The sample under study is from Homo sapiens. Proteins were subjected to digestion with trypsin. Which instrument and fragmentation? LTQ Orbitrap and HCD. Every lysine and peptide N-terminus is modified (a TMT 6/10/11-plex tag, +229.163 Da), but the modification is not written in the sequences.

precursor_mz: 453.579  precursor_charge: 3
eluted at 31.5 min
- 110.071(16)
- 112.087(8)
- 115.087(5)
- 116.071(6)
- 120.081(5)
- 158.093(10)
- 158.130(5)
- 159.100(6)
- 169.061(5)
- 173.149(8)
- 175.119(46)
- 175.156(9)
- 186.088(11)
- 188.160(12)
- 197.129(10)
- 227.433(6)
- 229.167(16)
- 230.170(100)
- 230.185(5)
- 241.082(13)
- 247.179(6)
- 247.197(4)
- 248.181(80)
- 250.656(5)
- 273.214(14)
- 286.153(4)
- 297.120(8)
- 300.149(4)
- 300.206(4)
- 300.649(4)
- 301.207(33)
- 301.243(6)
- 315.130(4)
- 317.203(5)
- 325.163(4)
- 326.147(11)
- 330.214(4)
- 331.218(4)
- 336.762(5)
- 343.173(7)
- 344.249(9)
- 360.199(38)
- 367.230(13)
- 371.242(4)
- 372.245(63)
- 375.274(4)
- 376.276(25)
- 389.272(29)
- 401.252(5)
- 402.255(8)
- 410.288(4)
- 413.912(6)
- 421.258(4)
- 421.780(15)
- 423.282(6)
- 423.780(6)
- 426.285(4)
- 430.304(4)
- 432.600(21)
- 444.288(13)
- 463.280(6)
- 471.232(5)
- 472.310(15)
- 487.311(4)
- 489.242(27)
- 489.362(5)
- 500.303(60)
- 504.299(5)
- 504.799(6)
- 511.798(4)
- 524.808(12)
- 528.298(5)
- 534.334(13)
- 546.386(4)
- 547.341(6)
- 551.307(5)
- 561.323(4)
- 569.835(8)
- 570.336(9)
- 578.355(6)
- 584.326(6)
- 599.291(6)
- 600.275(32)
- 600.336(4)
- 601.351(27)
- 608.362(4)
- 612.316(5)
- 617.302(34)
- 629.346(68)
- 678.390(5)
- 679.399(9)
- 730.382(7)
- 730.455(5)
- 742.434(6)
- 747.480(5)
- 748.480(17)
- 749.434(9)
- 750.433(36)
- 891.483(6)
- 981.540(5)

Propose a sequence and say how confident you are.
AAQELQEGQR
Match probability: 99%
Alternative assignments: none close

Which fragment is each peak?
230.170: whole tag, 629.346: b4, 372.245: b2, 500.303: b3, 175.119: y1, 360.199: y3, 617.302: y5, 301.207: b1, 600.275: y5-NH3, 601.351: a4, 489.242: y4, 472.310: a3, 273.214: a1, 158.093: y1-NH3, 344.249: a2, 297.120: int QEG-H2O, 112.087: imm. R-NH3, 343.173: y3-NH3, 730.382: y6, 742.434: b5, 599.291: y5-H2O, 612.316: b4-NH3, 471.232: y4-H2O, 286.153: y2-NH3, 315.130: int QEG, 300.149: y5-H2O²⁺